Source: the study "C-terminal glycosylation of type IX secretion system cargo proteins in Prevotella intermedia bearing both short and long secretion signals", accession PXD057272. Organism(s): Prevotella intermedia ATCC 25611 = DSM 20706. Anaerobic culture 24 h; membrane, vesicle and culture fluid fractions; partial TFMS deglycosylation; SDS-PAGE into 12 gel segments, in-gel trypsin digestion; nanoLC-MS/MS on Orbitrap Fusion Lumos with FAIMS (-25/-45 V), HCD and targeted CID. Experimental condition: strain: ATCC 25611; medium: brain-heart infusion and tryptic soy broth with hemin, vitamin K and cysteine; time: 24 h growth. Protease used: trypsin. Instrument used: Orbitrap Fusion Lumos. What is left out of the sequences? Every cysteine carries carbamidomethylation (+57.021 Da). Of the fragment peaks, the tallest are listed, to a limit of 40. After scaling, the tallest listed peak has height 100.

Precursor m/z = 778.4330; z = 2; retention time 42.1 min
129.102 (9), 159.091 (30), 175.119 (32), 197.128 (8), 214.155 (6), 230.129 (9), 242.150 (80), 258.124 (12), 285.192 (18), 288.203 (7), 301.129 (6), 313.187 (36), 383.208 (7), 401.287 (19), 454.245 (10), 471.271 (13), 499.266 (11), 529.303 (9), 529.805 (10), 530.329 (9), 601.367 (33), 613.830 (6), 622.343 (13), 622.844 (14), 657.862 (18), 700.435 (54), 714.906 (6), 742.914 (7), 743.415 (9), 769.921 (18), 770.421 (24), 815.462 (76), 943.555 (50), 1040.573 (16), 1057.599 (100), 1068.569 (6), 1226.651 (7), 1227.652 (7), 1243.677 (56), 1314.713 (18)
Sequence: AGLAWNKDVAELIR 99%
PTMs: none
Chemical formula: C70H114N20O20
Calculated monoisotopic mass: 1554.8518 Da
Precursor error: -0.2 ppm
Share of listed intensity explained: 95%
Bonds covered: 12 of 13
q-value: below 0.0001
Residues whose order the peaks leave open: G2-L3
Annotation: W immonium at 159.091, y1 at 175.119, a3 at 214.155, int. AW-CO at 230.129, b3 at 242.150, int. AW at 258.124, a4 at 285.192, y2 at 288.203, int. WN at 301.129, b4 at 313.187, y3 at 401.287, a5 at 471.271, b5 at 499.266, y9++ at 529.303, y9++ 13C at 529.805, y4 at 530.329, y5 at 601.367, y10-NH3++ at 613.830, y10++ at 622.343, y10++ 13C at 622.844, y11++ at 657.862, y6 at 700.435, y13++ at 742.914, y13++ 13C at 743.415, parent-NH3++ at 769.921, parent-NH3++ 13C at 770.421, y7 at 815.462, y8 at 943.555, y9-NH3 at 1040.573, y9 at 1057.599, y10-NH3 at 1226.651, y10-NH3 13C at 1227.652, y10 at 1243.677, y11 at 1314.713